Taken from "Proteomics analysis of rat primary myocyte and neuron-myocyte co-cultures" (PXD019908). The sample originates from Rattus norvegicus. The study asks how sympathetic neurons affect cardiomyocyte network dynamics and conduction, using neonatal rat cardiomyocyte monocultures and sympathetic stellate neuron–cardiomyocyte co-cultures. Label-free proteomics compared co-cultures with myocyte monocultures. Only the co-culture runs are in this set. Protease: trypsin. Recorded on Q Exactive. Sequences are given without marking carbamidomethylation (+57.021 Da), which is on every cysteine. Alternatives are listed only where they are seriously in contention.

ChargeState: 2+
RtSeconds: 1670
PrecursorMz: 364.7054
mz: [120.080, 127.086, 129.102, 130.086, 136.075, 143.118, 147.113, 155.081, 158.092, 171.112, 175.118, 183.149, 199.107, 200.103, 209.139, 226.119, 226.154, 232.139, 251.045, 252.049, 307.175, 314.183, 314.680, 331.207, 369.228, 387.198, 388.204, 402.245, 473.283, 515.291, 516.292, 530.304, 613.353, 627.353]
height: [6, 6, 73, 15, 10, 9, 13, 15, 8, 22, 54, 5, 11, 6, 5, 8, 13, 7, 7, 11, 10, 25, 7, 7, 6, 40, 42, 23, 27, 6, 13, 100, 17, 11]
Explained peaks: [(127.086, "int. PG-28"), (155.081, "int. PG"), (158.092, "y1-17"), (171.112, "a2"), (175.118, "y1"), (199.107, "b2"), (200.103, "int. GAA"), (226.119, "int. PGA"), (232.139, "y2"), (314.183, "y7^2"), (331.207, "y3"), (402.245, "y4"), (473.283, "y5"), (530.304, "y6"), (627.353, "y7")]
Possible peptides:
#1 TPGAAVGR, probability 99%
Calculated mass: 727.3977 Da; Intensity explained: 52%; Bonds covered: 7 of 7; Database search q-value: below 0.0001; Protein: Filamin binding LIM protein 1 (Fblim1, A0ABK0LP70); Location: 226-233; Measured neutral mass: 727.396 Da; Order taken from the database: none